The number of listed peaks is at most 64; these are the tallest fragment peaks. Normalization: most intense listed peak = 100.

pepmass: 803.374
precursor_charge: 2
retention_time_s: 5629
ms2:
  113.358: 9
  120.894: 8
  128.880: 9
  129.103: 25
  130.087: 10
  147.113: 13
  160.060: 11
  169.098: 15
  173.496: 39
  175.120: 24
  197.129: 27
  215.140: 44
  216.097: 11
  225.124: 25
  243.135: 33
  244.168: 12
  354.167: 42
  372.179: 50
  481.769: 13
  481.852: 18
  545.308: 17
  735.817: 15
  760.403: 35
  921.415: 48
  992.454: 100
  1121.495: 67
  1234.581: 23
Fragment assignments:
m/z 175.120: y_1
m/z 545.308: y_4
m/z 760.403: y_6
m/z 921.415: y_7
m/z 992.454: y_8
m/z 1121.495: y_9
m/z 1234.581: y_10
m/z 243.135: b_2
m/z 372.179: b_3
m/z 225.124: b_2-H2O
m/z 354.167: b_3-H2O
m/z 215.140: a_2
m/z 216.097: internal-SQ
Proposed sequence: ELELEAC[Carboxymethyl]SQELQR (99%)
Modified residues: carboxymethylation on C7
Molecular formula: C65H108N18O27S
Backbone bonds with an ion: 8 of 12
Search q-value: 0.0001
Measured neutral mass: 1604.733 Da
Order taken from the database: E1-L2, S8-Q9, E10-Q12

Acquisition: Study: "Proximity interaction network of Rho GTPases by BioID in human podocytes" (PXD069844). Biological source: Homo sapiens. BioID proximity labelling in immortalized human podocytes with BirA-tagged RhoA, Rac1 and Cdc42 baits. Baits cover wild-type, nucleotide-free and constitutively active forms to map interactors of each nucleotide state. Sample conditions: material: immortalized podocytes, streptavidin pulldown; treatment: BioID bait Cdc42; genotype: wild type. Enzymatic digestion was performed using trypsin. Source instrument: Orbitrap Fusion.